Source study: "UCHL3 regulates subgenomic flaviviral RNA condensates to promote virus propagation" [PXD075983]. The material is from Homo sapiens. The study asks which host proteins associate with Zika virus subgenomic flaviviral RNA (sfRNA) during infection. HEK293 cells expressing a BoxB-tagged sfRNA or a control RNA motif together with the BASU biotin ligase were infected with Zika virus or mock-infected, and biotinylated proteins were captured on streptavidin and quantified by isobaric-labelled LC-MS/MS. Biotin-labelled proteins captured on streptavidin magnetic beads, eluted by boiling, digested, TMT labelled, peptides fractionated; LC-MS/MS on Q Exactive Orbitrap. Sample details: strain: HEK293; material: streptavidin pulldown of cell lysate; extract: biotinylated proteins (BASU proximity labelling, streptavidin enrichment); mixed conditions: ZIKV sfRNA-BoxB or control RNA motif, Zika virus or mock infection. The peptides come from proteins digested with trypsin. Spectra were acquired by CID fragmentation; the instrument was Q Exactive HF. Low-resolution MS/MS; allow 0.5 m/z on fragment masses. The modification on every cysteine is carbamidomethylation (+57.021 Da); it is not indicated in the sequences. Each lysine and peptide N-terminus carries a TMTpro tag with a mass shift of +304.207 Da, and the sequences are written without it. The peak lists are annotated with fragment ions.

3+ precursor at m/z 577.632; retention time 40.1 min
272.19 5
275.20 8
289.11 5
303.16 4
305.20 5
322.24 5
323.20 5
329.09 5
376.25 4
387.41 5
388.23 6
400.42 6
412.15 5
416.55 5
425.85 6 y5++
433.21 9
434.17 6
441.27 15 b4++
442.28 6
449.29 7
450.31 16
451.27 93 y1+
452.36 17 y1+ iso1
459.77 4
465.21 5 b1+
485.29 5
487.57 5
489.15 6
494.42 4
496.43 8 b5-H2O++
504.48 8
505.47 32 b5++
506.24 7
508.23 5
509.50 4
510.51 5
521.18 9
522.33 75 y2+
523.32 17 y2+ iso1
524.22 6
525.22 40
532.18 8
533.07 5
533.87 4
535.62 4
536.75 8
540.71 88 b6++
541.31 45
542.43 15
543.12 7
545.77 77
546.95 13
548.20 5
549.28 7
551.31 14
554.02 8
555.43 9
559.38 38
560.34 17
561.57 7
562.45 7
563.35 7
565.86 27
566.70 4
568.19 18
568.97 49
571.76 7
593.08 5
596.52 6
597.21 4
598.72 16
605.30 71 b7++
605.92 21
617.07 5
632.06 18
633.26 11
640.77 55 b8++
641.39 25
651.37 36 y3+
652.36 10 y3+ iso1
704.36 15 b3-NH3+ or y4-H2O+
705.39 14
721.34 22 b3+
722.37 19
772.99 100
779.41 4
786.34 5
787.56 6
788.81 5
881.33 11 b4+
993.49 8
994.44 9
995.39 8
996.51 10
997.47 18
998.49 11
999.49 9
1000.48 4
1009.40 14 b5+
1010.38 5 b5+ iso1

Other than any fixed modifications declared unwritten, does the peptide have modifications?
The answer is no.

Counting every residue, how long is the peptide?
Peptide length = 9 residues.

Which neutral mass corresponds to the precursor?
In daltons, 1729.874, from (m/z − 1.00728) × 3.

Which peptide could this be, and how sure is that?
CQQCQAEAK
Estimated probability: 99%

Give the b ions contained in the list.
b1, b3, b4, b5, b6, b7 and b8.

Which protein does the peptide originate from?
Protein PML (PML, P29590), residues 57 to 65.